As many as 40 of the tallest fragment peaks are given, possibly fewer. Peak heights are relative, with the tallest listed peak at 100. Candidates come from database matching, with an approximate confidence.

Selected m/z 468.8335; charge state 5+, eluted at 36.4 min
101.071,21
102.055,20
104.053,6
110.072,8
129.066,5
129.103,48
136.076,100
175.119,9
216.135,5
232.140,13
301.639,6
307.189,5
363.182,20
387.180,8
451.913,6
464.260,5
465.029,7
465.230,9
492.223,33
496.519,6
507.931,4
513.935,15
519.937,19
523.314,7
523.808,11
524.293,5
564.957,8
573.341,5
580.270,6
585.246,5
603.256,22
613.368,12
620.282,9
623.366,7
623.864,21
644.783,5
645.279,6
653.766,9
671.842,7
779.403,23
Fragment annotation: 175.119 = y1, 232.140 = y2, 363.182 = y3, 492.223 = y4, 620.282 = y5, 216.135 = b2, 779.403 = b15(2+), 519.937 = b15(3+), 603.256 = y5-NH3, 301.639 = y5-H2O(2+), 465.230 = precursor-H2O(5+), 101.071 = immonium Q, 102.055 = immonium E, 104.053 = immonium M, 136.076 = immonium Y
Putative IDs:
- SKGGQTRKEQLGTEGYQEMGR 90%
Modifications: none
Formula: C95H158N32O35S
Calculated mass: 2339.1288 Da
Backbone bonds with an ion: 7 of 20
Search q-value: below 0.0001

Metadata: Sample conditions: material: tempeh; extract: SDS lysate, S-Trap tryptic peptides. Protein cleavage by trypsin. Tandem mass spectra were obtained on Orbitrap Exploris 480 by means of HCD fragmentation.